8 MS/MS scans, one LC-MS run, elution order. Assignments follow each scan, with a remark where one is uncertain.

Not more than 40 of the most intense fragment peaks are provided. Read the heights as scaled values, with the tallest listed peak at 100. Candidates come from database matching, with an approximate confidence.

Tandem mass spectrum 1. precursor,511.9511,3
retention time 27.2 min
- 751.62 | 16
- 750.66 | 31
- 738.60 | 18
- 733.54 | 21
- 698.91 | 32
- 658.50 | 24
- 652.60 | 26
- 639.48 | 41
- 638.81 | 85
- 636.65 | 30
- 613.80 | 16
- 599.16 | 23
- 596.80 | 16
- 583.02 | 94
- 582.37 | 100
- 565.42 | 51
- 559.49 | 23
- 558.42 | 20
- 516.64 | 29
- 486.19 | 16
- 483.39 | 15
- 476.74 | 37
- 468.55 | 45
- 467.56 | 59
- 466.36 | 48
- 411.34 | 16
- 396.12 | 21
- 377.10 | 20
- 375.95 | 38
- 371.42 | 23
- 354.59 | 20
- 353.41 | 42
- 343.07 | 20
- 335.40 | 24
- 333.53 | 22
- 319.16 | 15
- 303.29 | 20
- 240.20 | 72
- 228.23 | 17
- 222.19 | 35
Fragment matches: 303.29 is y2; 466.36 is y3; 565.42 is y4; 636.65 is y5; 750.66 is y6; 375.95 is y6(2+); 411.34 is y7(2+); 582.37 is y10(2+); 638.81 is y11(2+); 371.42 is b3; 353.41 is b3-H2O; 751.62 is y6 M+1
Sequence: EKLN(+0.98)QVANAVYKR
Estimated confidence: moderate, 75%
Other possibilities: EKLNQ(+0.98)VANAVYKR, very weak, 15%; EKLNQVAN(+0.98)AVYKR, very weak, 10%

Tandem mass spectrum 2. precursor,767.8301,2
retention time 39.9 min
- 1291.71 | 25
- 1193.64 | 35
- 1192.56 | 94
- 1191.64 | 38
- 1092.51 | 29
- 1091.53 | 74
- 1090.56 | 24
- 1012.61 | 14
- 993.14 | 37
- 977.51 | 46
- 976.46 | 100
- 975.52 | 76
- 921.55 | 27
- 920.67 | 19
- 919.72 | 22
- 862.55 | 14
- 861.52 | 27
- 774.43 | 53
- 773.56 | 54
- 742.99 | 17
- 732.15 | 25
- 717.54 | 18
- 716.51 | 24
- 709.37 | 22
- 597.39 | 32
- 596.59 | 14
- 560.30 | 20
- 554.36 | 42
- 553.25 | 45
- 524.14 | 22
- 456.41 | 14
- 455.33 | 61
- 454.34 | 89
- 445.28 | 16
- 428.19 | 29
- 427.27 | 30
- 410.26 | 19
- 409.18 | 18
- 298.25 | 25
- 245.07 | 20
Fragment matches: 454.34 is y4; 553.25 is y5; 716.51 is y6; 773.56 is y7; 975.52 is y9; 1090.56 is y10; 1191.64 is y11; 596.59 is y11(2+); 245.07 is b2; 445.28 is b4; 560.30 is b5; 427.27 is b4-H2O
Sequence: EDVTDN(+0.98)SGYVSGYK
Estimated confidence: very weak, 25%

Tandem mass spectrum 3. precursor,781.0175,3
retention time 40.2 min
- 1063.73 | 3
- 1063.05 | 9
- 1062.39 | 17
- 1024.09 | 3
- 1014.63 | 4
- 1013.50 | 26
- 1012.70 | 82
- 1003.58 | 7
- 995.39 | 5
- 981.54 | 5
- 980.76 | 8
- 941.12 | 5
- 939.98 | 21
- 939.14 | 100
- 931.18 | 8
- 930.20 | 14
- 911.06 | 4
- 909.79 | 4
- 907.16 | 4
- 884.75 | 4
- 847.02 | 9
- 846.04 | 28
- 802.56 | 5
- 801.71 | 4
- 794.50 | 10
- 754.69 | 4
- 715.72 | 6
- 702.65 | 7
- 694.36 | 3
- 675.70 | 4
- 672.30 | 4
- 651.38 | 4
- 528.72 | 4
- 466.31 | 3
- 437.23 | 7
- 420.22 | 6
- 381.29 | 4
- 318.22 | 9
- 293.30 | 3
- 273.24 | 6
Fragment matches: 381.29 is y3; 794.50 is y6; 802.56 is y14(2+); 846.04 is y15(2+); 939.14 is y17(2+); 1012.70 is y18(2+); 1062.39 is y19(2+); 318.22 is b3; 651.38 is b6; 930.20 is y17-H2O(2+) or y17-NH3(2+)
Sequence: FAVFGESSSSGTEM(+15.99)NNK(+57.02)NFSK
Estimated confidence: weak, 55%
Other possibilities: FAVFGESSSSGTE(+57.02)M(+15.99)NNKNFSK, very weak, 10%

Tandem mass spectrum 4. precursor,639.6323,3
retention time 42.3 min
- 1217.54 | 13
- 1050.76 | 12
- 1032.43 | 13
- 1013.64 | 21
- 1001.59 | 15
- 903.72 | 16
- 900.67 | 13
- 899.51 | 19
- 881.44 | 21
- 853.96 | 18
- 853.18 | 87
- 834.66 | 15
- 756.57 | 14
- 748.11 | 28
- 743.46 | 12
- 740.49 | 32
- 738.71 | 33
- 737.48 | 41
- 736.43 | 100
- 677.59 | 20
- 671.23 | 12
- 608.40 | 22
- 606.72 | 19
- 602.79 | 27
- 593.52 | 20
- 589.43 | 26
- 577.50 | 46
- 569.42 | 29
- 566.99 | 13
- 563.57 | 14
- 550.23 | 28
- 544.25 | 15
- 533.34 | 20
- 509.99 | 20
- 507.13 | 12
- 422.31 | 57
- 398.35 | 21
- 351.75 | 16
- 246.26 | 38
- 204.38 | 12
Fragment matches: 422.31 is y3; 550.23 is y4; 736.43 is y5; 899.51 is y6; 1013.64 is y7; 507.13 is y7(2+); 1217.54 is y9; 853.18 is y13(2+); 509.99 is b9(2+); 533.34 is y4-NH3; 881.44 is y6-H2O; 1001.59 is b9-NH3; 737.48 is y5 M+1; 900.67 is y6 M+1
Sequence: IVKETEGM(+15.99)NYWQGW(+31.99)K
Estimated confidence: strong, 85%
Monoisotopic mass: 1915.8774 Da; Backbone bonds with an ion: 7 of 14; Residues the ladder does not order: I1-V2, K3-E6, G7-M8, G13-K15

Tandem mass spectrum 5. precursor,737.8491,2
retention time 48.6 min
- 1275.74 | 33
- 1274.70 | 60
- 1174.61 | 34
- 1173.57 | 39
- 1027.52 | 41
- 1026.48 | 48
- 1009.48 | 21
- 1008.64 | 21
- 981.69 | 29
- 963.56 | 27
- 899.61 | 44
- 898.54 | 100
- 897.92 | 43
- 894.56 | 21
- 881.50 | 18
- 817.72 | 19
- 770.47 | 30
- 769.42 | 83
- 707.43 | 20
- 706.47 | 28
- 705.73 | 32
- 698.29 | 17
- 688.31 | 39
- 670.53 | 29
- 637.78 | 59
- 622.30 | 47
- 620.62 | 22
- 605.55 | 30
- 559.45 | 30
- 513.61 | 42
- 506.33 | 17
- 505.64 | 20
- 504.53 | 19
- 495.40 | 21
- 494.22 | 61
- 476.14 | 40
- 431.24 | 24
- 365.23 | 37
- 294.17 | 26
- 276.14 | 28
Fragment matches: 294.17 is y2; 365.23 is y3; 494.22 is y4; 622.30 is y5; 769.42 is y6; 898.54 is y7; 1026.48 is y8; 1173.57 is y9; 1274.70 is y10; 637.78 is y10(2+); 706.47 is b6; 276.14 is y2-H2O; 881.50 is y7-NH3; 431.24 is b4-H2O; 559.45 is b5-H2O; 963.56 is b8-H2O; 495.40 is y4 M+1; 770.47 is y6 M+1; 899.61 is y7 M+1; 1174.61 is y9 M+1; 1275.74 is y10 M+1
Sequence: TVTFQQ(+0.98)FQEAM(+15.99)K
Estimated confidence: very strong, 98%
Monoisotopic mass: 1473.6810 Da; Backbone bonds with an ion: 9 of 11; Residues the ladder does not order: T1-V2, M11-K12

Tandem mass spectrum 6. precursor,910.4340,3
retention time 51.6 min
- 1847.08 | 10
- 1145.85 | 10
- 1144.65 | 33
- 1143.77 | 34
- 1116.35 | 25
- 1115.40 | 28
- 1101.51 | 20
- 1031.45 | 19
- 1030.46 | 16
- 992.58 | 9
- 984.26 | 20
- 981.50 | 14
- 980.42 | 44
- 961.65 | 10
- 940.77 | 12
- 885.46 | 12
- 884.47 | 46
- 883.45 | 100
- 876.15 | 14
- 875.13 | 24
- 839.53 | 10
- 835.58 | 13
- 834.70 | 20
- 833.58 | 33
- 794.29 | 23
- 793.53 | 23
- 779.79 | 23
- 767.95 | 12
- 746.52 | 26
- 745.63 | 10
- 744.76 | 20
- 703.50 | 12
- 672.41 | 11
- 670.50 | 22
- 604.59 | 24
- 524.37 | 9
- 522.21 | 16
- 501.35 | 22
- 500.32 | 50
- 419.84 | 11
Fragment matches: 500.32 is y5; 670.50 is y7; 833.58 is y8; 1143.77 is y10; 1847.08 is y17; 992.58 is y18(2+); 522.21 is b4; 746.52 is b6; 883.45 is b7; 1030.46 is b17(2+); 1115.40 is b19(2+); 980.42 is b8 or y9; 501.35 is y5 M+1; 834.70 is y8 M+1; 884.47 is b7 M+1
Sequence: YSRDSHHPASSFN(+0.98)VYFYGIPQGAK
Estimated confidence: moderate, 65%
Other possibilities: YSRDSHHPASSFNVYFYGIPQGAK isolated at M+1, very weak, 10%

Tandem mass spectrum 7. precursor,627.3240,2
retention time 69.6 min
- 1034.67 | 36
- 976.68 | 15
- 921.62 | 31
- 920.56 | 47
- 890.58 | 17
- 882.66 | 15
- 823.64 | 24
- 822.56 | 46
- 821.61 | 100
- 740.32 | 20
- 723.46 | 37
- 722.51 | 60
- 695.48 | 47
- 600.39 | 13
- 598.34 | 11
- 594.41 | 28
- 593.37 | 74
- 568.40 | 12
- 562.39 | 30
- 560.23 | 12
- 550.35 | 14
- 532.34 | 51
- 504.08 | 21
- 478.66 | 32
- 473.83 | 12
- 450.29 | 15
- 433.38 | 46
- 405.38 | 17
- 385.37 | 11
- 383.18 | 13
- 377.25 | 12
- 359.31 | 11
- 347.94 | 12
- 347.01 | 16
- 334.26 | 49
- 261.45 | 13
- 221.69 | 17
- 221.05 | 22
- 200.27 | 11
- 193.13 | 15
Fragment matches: 593.37 is y4; 722.51 is y5; 821.61 is y6; 920.56 is y7; 221.05 is b2; 334.26 is b3; 433.38 is b4; 532.34 is b5; 193.13 is a2; 405.38 is a4; 594.41 is y4 M+1; 822.56 is y6 M+1; 921.62 is y7 M+1
Sequence: GYIVVEDLW(+31.99)K
Estimated confidence: strong, 85%
Monoisotopic mass: 1252.6340 Da; Backbone bonds with an ion: 5 of 9; Residues the ladder does not order: G1-Y2, D7-K10

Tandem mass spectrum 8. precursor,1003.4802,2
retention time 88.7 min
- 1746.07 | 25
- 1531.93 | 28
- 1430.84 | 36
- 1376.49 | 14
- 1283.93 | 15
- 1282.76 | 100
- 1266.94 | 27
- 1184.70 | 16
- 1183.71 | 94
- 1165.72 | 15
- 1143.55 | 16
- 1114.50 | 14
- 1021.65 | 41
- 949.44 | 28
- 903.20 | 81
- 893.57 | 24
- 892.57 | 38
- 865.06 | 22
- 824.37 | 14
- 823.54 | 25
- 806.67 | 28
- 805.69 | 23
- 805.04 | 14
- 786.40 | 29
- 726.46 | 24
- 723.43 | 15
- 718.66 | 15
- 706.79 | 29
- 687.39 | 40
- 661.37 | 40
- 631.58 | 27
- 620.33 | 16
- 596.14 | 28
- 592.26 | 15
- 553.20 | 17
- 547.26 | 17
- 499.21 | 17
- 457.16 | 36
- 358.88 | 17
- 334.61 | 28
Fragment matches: 631.58 is y6; 718.66 is y7; 805.69 is y8; 892.57 is y9; 1021.65 is y10; 1184.70 is y11; 1430.84 is y13; 1531.93 is y14; 723.43 is b7; 1114.50 is b10; 865.06 is y17-H2O(2+); 1183.71 is b11-H2O; 893.57 is y9 M+1
Sequence: VC(+57.02)GGTTFVYQ(+0.98)SSSNVATVK
Estimated confidence: moderate, 70%

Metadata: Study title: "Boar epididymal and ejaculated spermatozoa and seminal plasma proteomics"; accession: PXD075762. The sample was taken from Sus scrofa domesticus. The sample: strain: Pietrain; material: ejaculated spermatozoa; health: mature fertile; fraction: gel band 16; extract: SDS extraction, SDS-PAGE in-gel tryptic digest. Cleaved with trypsin. Fragmentation by CID; spectra measured on LTQ Orbitrap Velos. Fragments were measured at unit resolution, so match them within 0.5 m/z.